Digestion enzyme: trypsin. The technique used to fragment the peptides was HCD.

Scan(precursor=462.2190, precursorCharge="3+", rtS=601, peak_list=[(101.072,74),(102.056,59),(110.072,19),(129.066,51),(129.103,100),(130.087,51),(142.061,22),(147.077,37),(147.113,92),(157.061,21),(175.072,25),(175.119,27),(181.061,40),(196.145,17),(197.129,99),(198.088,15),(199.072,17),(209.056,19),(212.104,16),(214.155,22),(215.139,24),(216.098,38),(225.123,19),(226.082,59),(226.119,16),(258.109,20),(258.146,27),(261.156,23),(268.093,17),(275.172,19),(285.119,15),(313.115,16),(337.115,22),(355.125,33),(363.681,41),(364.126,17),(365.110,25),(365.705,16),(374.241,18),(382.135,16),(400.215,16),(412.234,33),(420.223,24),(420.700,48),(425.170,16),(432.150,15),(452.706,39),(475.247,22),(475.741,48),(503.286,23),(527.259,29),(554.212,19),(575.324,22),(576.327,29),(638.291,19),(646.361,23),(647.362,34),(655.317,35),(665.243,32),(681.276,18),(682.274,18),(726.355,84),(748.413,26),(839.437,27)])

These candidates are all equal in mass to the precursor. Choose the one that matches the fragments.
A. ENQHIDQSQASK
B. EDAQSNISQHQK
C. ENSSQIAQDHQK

C, i.e. ENSSQIAQDHQK.

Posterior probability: 99%
Peak annotations:
mz,ion
129.10,y1-H2O+
147.11,y1+
726.36,y6+
101.07,Q immonium
226.08,b2-H2O+
102.06,a1+
130.09,y1-NH3+
475.74,y8-NH3++
363.68,y6++
216.10,a2+
655.32,y5+
412.23,y3+
527.26,y4+
258.15,y2-NH3+
839.44,y7+
420.22,y7++
475.25,y8-H2O++
110.07,H immonium
638.29,y5-NH3+
275.17,y2+
313.12,b3-H2O+